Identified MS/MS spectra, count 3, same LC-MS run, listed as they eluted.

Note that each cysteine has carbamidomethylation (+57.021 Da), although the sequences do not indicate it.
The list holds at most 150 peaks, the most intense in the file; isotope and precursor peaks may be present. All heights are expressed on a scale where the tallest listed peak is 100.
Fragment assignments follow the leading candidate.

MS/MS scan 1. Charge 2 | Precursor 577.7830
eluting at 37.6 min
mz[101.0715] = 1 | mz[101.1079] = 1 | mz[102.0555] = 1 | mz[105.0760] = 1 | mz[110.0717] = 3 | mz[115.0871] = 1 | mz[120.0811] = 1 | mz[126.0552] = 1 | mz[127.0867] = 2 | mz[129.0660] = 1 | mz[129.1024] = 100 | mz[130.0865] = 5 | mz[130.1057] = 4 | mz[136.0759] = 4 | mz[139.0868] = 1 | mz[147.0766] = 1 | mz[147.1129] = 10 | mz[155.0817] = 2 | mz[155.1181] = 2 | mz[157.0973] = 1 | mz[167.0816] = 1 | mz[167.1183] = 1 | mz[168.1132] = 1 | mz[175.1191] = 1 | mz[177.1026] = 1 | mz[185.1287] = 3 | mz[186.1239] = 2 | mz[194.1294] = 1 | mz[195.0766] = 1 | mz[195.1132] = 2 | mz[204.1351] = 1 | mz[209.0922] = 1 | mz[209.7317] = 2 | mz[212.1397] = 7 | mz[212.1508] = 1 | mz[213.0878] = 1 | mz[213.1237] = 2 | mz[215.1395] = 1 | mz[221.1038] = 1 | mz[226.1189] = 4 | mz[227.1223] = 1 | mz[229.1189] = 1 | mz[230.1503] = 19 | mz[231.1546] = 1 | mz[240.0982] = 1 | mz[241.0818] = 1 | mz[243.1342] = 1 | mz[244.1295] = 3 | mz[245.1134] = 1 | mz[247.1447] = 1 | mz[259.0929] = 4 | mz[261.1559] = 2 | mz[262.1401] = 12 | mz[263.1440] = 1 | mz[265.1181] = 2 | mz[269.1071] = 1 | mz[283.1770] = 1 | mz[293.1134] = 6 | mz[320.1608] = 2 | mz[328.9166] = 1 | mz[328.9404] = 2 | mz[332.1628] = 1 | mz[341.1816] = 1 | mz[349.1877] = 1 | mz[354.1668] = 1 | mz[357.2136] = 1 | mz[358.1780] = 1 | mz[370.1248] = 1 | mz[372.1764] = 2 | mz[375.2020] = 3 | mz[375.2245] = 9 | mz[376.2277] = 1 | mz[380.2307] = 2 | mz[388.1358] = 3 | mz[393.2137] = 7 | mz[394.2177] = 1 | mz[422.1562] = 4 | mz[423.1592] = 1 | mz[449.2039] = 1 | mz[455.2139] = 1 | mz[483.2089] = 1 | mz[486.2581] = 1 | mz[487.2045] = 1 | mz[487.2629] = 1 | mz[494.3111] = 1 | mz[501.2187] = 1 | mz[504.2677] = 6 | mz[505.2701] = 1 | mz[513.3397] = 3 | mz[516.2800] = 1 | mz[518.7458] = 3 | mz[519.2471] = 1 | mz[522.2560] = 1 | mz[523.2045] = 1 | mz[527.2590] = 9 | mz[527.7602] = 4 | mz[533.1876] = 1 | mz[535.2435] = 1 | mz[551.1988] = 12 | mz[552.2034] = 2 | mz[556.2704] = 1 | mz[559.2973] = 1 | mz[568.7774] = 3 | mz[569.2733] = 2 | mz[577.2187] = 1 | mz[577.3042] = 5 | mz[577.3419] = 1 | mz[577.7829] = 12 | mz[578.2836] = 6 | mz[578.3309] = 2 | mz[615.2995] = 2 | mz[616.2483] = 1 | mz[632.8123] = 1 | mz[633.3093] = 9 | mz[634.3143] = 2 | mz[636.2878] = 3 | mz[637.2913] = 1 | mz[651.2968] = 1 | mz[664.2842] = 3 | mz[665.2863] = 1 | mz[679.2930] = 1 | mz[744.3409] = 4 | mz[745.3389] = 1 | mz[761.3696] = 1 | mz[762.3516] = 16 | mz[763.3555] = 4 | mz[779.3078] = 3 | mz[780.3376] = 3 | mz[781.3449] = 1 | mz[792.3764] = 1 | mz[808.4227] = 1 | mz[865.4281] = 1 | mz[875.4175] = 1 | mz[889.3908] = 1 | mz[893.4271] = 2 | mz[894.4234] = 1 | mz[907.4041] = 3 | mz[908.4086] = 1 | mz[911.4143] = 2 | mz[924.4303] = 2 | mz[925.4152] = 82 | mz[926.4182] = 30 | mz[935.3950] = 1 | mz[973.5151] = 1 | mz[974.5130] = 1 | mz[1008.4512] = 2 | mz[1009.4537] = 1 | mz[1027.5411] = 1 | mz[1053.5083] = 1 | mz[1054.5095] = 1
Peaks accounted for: immonium K = 101.11, immonium E = 102.06, y1-H2O = 129.10, y1-NH3 = 130.09, y1-H2O iso1 = 130.11, immonium Y = 136.08, y1 = 147.11, b2-H2O = 212.14, b2-NH3 = 213.12, internal-EI-CO = 215.14, internal-IN(deam) = 229.12, b2 = 230.15, b2 iso1 = 231.15, internal-EE-H2O = 241.08, internal-EI = 243.13, y2-H2O = 244.13, y2-NH3 = 245.11, internal-EE = 259.09, y2 = 262.14, y2 iso1 = 263.14, internal-YE-CO = 265.12, internal-YE = 293.11, internal-EEI-H2O = 354.17, y3-H2O = 357.21, internal-EEE-H2O = 370.12, internal-EEI = 372.18, b3-H2O = 375.20, y3 = 375.22, y3 iso1 = 376.23, internal-EEE = 388.14, b3 = 393.21, b3 iso1 = 394.22, internal-YEE = 422.16, internal-YEE iso1 = 423.16, y4-H2O = 486.26, internal-EEIN(deam) = 487.20, y4-H2O iso1 = 487.26, internal-EEEI = 501.22, y4 = 504.27, y4 iso1 = 505.27, y8-NH3++ = 518.75, y8-NH3++ iso1 = 519.25, b4 = 522.26, y8++ = 527.26, y8++ iso1 = 527.76, internal-YEEE = 551.20, internal-YEEE iso1 = 552.20, prec-H2O++ = 568.78, prec++ = 577.78, prec++ iso1 = 578.28, y5-H2O = 615.30, y5 = 633.31, y5 iso1 = 634.31, b5 = 651.30, y6-H2O = 744.34, y6-H2O iso1 = 745.34, y6 = 762.35, y6 iso1 = 763.36, b6 = 780.34, b6 iso1 = 781.34, a7 = 865.43, b7-H2O = 875.42, b7 = 893.43, b7 iso1 = 894.42, y7-H2O = 907.40, y7-H2O iso1 = 908.41, y7 = 925.42, y7 iso1 = 926.42, b8 = 1008.45, b8 iso1 = 1009.45, y8 = 1053.51, y8 iso1 = 1054.51
Proposed peptide: TKYEEEIN(deam)K
Estimated confidence: 99%
Precursor error: +1.0 ppm
Share of listed intensity explained: 82%
Source protein: Keratin, type II cytoskeletal 4 (KRT4, P19013)
Observed mass: 1153.551 Da

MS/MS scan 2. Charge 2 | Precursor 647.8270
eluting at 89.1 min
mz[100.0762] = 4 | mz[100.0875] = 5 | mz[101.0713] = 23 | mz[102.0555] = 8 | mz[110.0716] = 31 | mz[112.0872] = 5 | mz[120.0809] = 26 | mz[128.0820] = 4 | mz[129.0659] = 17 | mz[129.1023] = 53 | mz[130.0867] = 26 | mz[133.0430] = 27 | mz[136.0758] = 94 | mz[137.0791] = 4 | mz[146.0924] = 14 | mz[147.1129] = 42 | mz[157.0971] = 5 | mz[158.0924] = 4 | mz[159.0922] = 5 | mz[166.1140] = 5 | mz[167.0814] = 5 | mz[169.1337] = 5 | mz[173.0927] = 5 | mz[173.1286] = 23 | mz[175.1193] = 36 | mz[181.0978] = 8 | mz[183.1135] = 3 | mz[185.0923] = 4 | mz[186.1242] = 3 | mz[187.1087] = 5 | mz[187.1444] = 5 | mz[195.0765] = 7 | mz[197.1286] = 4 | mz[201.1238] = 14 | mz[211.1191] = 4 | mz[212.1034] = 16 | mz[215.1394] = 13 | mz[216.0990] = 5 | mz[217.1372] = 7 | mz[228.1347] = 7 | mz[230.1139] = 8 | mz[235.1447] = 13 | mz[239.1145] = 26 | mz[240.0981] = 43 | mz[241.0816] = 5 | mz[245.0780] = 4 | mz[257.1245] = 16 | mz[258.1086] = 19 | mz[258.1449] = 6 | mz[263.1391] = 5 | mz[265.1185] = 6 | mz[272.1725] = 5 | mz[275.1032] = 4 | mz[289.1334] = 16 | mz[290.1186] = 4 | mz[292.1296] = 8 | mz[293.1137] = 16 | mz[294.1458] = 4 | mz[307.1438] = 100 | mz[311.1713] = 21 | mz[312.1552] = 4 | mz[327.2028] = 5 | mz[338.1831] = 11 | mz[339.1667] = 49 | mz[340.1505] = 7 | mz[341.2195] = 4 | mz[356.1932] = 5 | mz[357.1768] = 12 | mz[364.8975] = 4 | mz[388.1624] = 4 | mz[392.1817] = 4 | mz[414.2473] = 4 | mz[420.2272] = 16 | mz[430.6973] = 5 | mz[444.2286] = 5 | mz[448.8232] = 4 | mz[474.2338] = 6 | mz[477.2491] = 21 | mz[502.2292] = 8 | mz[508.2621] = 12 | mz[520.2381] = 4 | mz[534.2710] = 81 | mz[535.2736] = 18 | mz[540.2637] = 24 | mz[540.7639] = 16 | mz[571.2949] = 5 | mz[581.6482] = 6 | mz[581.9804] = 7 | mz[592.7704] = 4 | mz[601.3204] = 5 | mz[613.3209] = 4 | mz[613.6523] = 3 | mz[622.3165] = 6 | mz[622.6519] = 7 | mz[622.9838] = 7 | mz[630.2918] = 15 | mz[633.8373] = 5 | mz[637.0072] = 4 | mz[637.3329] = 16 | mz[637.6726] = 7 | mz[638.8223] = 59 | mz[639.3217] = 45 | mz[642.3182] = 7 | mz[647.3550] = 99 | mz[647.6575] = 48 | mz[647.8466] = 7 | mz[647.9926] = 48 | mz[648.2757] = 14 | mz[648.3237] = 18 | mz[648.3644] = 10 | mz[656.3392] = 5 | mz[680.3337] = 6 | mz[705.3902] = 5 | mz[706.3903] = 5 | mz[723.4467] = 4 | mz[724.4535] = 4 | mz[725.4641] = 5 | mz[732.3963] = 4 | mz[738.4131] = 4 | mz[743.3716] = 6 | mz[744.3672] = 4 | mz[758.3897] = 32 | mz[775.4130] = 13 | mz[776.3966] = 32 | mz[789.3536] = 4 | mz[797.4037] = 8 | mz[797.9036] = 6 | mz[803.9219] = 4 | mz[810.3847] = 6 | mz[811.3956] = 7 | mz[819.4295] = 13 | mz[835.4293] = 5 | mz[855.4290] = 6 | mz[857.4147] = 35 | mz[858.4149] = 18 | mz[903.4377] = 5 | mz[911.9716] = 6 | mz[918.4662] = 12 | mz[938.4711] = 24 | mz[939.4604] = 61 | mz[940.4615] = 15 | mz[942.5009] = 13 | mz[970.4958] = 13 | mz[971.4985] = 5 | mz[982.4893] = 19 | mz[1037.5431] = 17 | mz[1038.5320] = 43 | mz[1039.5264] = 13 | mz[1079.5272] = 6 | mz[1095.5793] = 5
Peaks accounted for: a1 = 101.07, y1-H2O = 129.10, y1-NH3 = 130.09, immonium C(cam) = 133.04, immonium Y = 136.08, immonium Y iso1 = 137.08, y1 = 147.11, internal-QV = 228.13, internal-VY-CO = 235.14, b2-H2O = 239.11, b2-NH3 = 240.10, b2 = 257.12, internal-VY = 263.14, internal-YQ(deam)-CO = 265.12, y2-H2O = 289.13, y2-NH3 = 290.12, internal-YQ(deam) = 293.11, y2 = 307.14, b3-H2O = 338.18, b3-NH3 = 339.17, internal-LGGI = 341.22, b3 = 356.19, internal-Q(deam)LGG = 357.18, internal-GGIC = 388.16, internal-VYQ(deam) = 392.18, y3 = 420.23, y4 = 477.25, b4-NH3 = 502.23, internal-QVYQ(deam) = 520.24, y5 = 534.27, y5 iso1 = 535.27, b5-H2O = 630.29, prec-H2O++ = 638.82, prec-H2O++ iso1 = 639.32, b6-H2O = 743.37, y7 = 776.40, b8-H2O = 857.41, b8-H2O iso1 = 858.41, y8 = 939.46, y8 iso1 = 940.46, b9-H2O = 970.50, b9-H2O iso1 = 971.50, y9 = 1038.53, y9 iso1 = 1039.53
Proposed peptide: QQVYQ(deam)LGGICK
Estimated confidence: 85%
Close rivals: QQ(deam)VYQLGGICK, probability 10%
The peaks do not settle the modification site.
Precursor error: +0.6 ppm
Share of listed intensity explained: 51%
Source protein: Plakophilin-1 (PKP1, Q13835)
Observed mass: 1293.639 Da

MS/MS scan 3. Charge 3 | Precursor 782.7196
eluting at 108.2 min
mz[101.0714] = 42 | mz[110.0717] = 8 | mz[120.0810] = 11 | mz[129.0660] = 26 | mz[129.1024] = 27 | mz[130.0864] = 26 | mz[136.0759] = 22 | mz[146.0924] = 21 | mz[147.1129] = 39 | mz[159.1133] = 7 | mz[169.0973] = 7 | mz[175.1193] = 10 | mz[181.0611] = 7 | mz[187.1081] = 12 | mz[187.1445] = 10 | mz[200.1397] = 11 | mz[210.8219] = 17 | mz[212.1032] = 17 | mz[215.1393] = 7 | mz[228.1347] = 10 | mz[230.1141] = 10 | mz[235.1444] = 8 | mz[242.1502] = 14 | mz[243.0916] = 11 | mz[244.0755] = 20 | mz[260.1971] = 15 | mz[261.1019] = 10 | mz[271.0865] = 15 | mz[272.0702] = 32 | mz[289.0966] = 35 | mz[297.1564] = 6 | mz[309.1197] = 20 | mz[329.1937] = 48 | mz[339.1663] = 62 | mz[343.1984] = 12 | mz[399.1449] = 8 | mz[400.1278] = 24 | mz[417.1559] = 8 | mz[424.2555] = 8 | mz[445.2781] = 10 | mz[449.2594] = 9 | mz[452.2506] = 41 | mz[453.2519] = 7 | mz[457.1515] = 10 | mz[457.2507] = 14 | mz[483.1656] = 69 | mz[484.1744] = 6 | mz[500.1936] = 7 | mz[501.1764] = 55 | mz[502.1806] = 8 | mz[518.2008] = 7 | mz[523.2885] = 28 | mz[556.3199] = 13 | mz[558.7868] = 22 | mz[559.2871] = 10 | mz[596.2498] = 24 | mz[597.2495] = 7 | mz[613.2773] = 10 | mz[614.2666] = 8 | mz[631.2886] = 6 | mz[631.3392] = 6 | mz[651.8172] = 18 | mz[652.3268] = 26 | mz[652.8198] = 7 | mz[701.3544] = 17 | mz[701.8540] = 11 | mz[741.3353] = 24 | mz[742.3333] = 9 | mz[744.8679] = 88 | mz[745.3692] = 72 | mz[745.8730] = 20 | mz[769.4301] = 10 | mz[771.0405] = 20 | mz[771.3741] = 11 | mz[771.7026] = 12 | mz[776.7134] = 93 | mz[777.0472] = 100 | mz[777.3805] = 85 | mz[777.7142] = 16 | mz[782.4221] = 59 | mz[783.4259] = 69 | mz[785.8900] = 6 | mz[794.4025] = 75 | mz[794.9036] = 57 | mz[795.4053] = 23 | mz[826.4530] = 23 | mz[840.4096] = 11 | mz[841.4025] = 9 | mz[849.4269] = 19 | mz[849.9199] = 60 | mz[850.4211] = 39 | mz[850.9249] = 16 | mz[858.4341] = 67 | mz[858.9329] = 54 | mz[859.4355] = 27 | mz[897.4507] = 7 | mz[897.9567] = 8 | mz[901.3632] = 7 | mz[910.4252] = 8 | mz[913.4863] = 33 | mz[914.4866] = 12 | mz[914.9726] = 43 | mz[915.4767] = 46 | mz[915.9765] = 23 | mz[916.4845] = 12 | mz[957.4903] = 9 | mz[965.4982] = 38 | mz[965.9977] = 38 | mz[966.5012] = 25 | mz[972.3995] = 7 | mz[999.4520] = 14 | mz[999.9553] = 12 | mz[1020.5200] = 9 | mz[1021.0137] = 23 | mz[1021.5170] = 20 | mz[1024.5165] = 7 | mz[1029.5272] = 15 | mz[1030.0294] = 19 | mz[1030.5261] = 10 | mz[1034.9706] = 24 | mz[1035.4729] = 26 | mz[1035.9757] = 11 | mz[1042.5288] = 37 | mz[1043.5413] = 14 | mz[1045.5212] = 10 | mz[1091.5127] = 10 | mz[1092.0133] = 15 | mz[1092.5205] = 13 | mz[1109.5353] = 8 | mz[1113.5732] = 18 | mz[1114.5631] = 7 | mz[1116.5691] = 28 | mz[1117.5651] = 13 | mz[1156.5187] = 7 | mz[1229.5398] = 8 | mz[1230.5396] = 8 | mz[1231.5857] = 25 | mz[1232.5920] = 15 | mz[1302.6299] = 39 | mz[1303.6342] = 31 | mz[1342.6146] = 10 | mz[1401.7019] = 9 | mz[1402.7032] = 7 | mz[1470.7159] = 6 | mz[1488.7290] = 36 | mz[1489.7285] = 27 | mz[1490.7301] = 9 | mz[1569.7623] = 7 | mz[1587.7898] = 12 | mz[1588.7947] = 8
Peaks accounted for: a1 = 101.07, y1-H2O = 129.10, y1-NH3 = 130.09, y1 = 147.11, internal-VS-CO = 159.11, internal-VS-H2O = 169.10, internal-VS = 187.11, internal-TL-CO = 187.14, internal-QV-CO = 200.14, internal-QT-H2O = 212.10, internal-TL = 215.14, internal-QV = 228.13, internal-QT = 230.11, internal-LQ = 242.15, y2 = 260.20, a2 = 261.10, b2-H2O = 271.09, b2-NH3 = 272.07, b2 = 289.10, internal-QTL = 343.20, b3-H2O = 399.14, b3-NH3 = 400.13, b3 = 417.16, y4 = 445.28, b4-H2O = 500.19, b4-NH3 = 501.18, b4-NH3 iso1 = 502.18, b4 = 518.20, y10++ = 558.79, y10++ iso1 = 559.29, b5-H2O = 613.28, b5-NH3 = 614.27, b5 = 631.29, y6 = 631.34, y12++ = 651.82, y13++ = 701.35, y13++ iso1 = 701.85, b6-H2O = 741.34, b6-H2O iso1 = 742.33, y14++ = 744.87, y14++ iso1 = 745.37, y14++ iso2 = 745.87, y7-H2O = 769.43, prec-H2O+++ = 776.71, prec-H2O+++ iso1 = 777.05, prec-H2O+++ iso2 = 777.38, prec-H2O+++ iso3 = 777.71, y15-NH3++ = 785.89, y15++ = 794.40, y15++ iso1 = 794.90, y15++ iso2 = 795.41, b7-H2O = 840.41, y16-H2O++ = 849.43, y16-NH3++ = 849.92, y16-NH3++ iso1 = 850.42, y16-NH3++ iso2 = 850.92, y16++ = 858.43, y16++ iso1 = 858.93, y16++ iso2 = 859.44, y17++ = 914.97, y17++ iso1 = 915.48, y17++ iso2 = 915.98, y17++ iso3 = 916.48, y18++ = 965.50, y18++ iso1 = 966.00, y18++ iso2 = 966.50, b18-H2O++ = 999.45, b18-H2O++ iso1 = 999.96, y19-H2O++ = 1020.52, y19-NH3++ = 1021.01, y19-NH3++ iso1 = 1021.52, y19++ = 1029.53, y19++ iso1 = 1030.03, y19++ iso2 = 1030.53, b19-H2O++ = 1034.97, b19-H2O++ iso1 = 1035.47, b19-H2O++ iso2 = 1035.98, y9 = 1045.52, b20-H2O++ = 1091.51, b20-NH3++ = 1092.01, b20-NH3++ iso1 = 1092.52, y20++ = 1109.54, y10 = 1116.57, y10 iso1 = 1117.57, y11 = 1231.59, y11 iso1 = 1232.59, y12 = 1302.63, y12 iso1 = 1303.63, y13 = 1401.70, y13 iso1 = 1402.70, y14-H2O = 1470.72, y14 = 1488.73, y14 iso1 = 1489.73, y14 iso2 = 1490.73, y15 = 1587.79, y15 iso1 = 1588.79
Proposed peptide: QCQTLQVSVADAEQ(deam)RGENALK
Estimated confidence: 90%
Close rivals: QCQTLQVSVADAEQRGEN(deam)ALK, probability 5%
The peaks do not settle the modification site.
Precursor error: +3.8 ppm
Share of listed intensity explained: 70%
Source protein: Keratin, type II cytoskeletal 4 (KRT4, P19013)
Observed mass: 2345.137 Da

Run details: Organism: Homo sapiens. The sample: material: stimulated saliva; extract: LysC and trypsin digest; method: nano-LC C18 reversed phase, Q Exactive HF, top12 DDA HCD. The digesting enzyme was trypsin. Fragment ions were generated by HCD.